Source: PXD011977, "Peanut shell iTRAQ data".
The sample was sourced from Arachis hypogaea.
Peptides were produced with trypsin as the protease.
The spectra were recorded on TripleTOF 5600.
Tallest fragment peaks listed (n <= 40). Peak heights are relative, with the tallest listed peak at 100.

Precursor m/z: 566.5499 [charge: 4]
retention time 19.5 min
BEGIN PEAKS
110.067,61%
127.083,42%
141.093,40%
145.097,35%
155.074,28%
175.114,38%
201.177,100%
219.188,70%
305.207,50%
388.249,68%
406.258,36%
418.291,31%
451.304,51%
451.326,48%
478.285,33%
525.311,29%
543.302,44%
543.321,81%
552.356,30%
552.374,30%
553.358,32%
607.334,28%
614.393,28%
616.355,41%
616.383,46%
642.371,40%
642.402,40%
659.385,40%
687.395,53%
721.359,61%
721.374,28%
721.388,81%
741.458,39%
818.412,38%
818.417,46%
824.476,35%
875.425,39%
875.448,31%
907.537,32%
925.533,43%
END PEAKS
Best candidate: (+304.21)-THVVTTPGSGFGPGGEGFVR - 90%
Theoretical neutral mass: 2262.1700 Da | Precursor error: +0.2 ppm | Intensity explained: 24% | Cleavages seen: 7 of 19 | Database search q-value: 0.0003 | Order not shown by the fragments: T5-F11, G14-E16, G17-R20
Matched peaks: 406.258 b1; 478.285 y4; 525.311 b2-18; 543.321 b2; 614.393 a3; 721.359 y7; 741.458 b4; 818.417 y8; 875.448 y9; 925.533 b6-18